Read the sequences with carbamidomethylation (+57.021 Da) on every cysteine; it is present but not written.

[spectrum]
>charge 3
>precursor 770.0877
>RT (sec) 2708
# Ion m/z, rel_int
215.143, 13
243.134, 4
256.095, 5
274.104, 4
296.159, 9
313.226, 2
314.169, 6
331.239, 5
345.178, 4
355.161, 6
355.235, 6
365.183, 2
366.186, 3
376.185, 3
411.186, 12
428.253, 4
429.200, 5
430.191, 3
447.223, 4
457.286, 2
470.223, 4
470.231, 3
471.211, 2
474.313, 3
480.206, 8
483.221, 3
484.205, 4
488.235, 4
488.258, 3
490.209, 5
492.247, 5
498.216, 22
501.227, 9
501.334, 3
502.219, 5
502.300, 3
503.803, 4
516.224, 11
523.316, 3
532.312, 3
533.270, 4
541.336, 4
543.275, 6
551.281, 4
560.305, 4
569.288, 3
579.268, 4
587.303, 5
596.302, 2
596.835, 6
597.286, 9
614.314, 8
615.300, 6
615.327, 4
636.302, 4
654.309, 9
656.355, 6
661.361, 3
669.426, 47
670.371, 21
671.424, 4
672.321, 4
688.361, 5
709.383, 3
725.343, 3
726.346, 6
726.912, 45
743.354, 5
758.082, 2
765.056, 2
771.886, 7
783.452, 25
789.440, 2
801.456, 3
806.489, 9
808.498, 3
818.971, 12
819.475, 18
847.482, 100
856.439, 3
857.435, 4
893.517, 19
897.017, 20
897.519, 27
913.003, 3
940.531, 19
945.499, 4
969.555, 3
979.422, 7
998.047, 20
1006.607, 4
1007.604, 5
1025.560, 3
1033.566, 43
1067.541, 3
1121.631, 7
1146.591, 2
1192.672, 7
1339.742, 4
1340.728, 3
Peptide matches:
  Q(+0.98)IADSVGAILFADISHPAGLIAK, probability 0.99
Precursor mass error: -2.7 ppm | Explained intensity: 74% | Bond coverage: 17 of 22 | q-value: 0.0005
Peak identities:
| m/z | ion |
|---|---|
| 331.24 | y3 |
| 501.33 | y5 |
| 669.43 | y7 |
| 806.49 | y8 |
| 893.52 | y9 |
| 1006.61 | y10 |
| 503.80 | y10^2 |
| 1121.63 | y11 |
| 1192.67 | y12 |
| 596.84 | y12^2 |
| 1339.74 | y13 |
| 670.37 | y13^2 |
| 726.91 | y14^2 |
| 783.45 | y15^2 |
| 818.97 | y16^2 |
| 847.48 | y17^2 |
| 897.02 | y18^2 |
| 940.53 | y19^2 |
| 998.05 | y20^2 |
| 1033.57 | y21^2 |
| 243.13 | b2 |
| 314.17 | b3 |
| 429.20 | b4 |
| 516.22 | b5 |
| 615.30 | b6 |
| 672.32 | b7 |
| 743.35 | b8 |
| 856.44 | b9 |
| 661.36 | y13-H2O^2 |
| 296.16 | b3-H2O |
| 411.19 | b4-H2O |
| 498.22 | b5-H2O |
| 597.29 | b6-H2O |
| 654.31 | b7-H2O |
| 725.34 | b8-H2O |
| 215.14 | a2 |
| 488.24 | a5 |
| 587.30 | a6 |
| 274.10 | int(ADS) |
| 355.24 | int(GAIL) |
| 447.22 | int(LFAD) |
| 819.48 | y16^2 13C |
| 897.52 | y18^2 13C |
| 1007.60 | y10 13C |

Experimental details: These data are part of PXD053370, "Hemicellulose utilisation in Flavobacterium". The sample comes from Flavobacterium sp. F52. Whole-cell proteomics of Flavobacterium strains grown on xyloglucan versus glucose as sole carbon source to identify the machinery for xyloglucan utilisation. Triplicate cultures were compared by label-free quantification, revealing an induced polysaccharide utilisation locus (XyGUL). Sample details: material: whole cells; medium: minimal A medium with glucose. Protein digestion was performed with trypsin. The instrument was Orbitrap Fusion.